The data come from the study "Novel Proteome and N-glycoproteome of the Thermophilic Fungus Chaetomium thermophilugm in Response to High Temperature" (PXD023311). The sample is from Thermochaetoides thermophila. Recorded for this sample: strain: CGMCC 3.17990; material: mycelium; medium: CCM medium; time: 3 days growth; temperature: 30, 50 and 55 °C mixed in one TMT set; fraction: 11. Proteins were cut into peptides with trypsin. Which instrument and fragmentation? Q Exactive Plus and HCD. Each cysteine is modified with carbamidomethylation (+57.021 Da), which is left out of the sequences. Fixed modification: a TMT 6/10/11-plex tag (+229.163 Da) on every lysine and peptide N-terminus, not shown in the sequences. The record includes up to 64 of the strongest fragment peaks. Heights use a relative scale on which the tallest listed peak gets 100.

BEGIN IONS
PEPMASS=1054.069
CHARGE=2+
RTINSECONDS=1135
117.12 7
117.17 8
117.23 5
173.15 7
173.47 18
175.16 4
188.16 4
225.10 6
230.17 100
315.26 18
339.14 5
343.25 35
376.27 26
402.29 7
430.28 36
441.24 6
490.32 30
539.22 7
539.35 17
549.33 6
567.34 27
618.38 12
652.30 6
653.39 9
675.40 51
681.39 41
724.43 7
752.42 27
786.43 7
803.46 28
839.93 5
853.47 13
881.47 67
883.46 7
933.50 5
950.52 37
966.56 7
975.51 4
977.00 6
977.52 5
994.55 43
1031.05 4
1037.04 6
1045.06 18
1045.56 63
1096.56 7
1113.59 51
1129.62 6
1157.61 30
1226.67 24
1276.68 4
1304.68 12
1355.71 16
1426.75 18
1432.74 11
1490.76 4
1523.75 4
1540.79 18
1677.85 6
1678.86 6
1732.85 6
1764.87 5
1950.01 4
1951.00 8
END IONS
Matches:
#1 LSHNAEIYFQGQNK | 99%
Mods: only the fixed ones
Formula: C89[13C]8H149N23[15N]2O27
Matched intensity: 88%
Bond coverage: 13 of 13
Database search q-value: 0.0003
Protein: Putative FAD binding protein (CTHT_0046740, G0S9Q6)
Residues: 58-71
Protein's organism: Chaetomium thermophilum
Observed mass: 2106.123 Da
Residues whose order the peaks leave open: none
Interpreted peaks:
230.17  cleaved tag
881.47  b6+
1045.56  parent-NH3++
675.40  y4+
1113.59  y7+
994.55  b7+
681.39  b4+
950.52  y6+
430.28  b2+
343.25  b1+
490.32  y2+
1157.61  b8+
803.46  y5+
752.42  b5+
567.34  b3+
376.27  y1+
1226.67  y8+
1045.06  parent-H2O++
315.26  a1+
1540.79  y11+
1426.75  y10+
539.35  a3+
1355.71  y9+
853.47  a6+
1304.68  b9+
618.38  y3+
1432.74  b10+
653.39  a4+
1096.56  y7-NH3+
786.43  y5-NH3+
724.43  a5+
402.29  a2+
1678.86  y12+ 13C
1129.62  a8+
549.33  b3-H2O+
225.10  int(SH)
1677.85  y12+
339.14  int(SHN)
1764.87  y13+
977.52  b7-NH3+
933.50  y6-NH3+
1276.68  a9+
1523.75  y11-NH3+